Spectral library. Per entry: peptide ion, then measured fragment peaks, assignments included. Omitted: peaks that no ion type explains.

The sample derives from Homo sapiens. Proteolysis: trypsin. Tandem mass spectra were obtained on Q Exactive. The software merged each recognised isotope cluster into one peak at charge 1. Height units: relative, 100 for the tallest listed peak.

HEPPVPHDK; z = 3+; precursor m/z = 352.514
	102.055,11 Imm-E
	110.071,100 Imm-H
	129.102,97 y1-18
	130.085,29 y1-17
	147.112,32 y1
	231.110,10 b4^2
	248.629,14 y4^2
	267.108,8 b2
	346.149,46 b3-18
	350.145,16 internal PHD
	364.159,53 b3
	399.197,30 y3
	461.209,14 b4
	496.249,94 y4
Certainty: very high, 99%

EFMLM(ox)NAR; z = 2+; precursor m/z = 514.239
	102.055,9 a1
	104.053,91 Imm-M
	120.080,52 Imm-F
	175.118,51 y1
	249.122,43 a2
	277.117,8 b2
	360.197,34 y3
	390.146,43 b3-18
	443.233,60 y4-64
	507.231,99 y4
	556.317,85 y5-64
	620.315,100 y5
	687.357,41 y6-64
	751.353,47 y6
Certainty: very high, 99%